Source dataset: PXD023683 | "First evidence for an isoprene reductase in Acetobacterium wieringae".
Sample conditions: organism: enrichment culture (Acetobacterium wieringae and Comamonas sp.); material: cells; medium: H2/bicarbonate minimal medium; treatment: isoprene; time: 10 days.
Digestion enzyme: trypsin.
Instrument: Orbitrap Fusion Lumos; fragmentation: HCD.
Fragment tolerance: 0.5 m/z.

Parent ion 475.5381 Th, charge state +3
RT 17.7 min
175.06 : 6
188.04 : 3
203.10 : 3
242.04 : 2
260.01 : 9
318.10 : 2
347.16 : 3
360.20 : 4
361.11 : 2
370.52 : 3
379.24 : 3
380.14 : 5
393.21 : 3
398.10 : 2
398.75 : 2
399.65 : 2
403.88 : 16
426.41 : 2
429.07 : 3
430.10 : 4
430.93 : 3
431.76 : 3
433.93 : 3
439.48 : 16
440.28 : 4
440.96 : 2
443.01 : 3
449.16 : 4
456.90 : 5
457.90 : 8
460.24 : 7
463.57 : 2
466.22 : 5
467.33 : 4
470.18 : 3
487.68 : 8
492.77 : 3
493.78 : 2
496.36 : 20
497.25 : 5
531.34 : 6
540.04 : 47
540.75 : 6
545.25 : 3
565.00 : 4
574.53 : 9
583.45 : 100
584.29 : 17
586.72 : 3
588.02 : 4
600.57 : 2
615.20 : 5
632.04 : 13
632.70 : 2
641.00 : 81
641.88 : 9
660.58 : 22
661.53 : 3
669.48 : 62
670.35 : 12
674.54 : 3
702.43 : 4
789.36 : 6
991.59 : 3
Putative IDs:
#1 SGN[Deamidated]SSNASSGDRER (prob. 98%)
Modified residues: deamidation on N3
Formula: C51H85N21O27
Theoretical neutral mass: 1423.5924 Da
Precursor mass error: +0.1 ppm
Share of listed intensity explained: 67%
Backbone bonds with an ion: 9 of 13
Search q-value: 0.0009
Observed mass: 1423.592 Da
Order taken from the database: S8-D11, R12-E13
Fragment matches: y(1) at 175.06; b(3)-H2O at 242.04; b(3) at 260.01; b(4) at 347.16; y(7)(2+) at 403.88; y(8)(2+) at 439.48; y(3) at 460.24; y(9)(2+) at 496.36; y(10)(2+) at 540.04; y(11)-H2O(2+) or y(11)-NH3(2+) at 574.53; y(11)(2+) at 583.45; y(5) or y(12)-H2O(2+) at 632.04; y(12)(2+) at 641.00; y(13)-H2O(2+) or y(13)-NH3(2+) at 660.58; y(13)(2+) at 669.48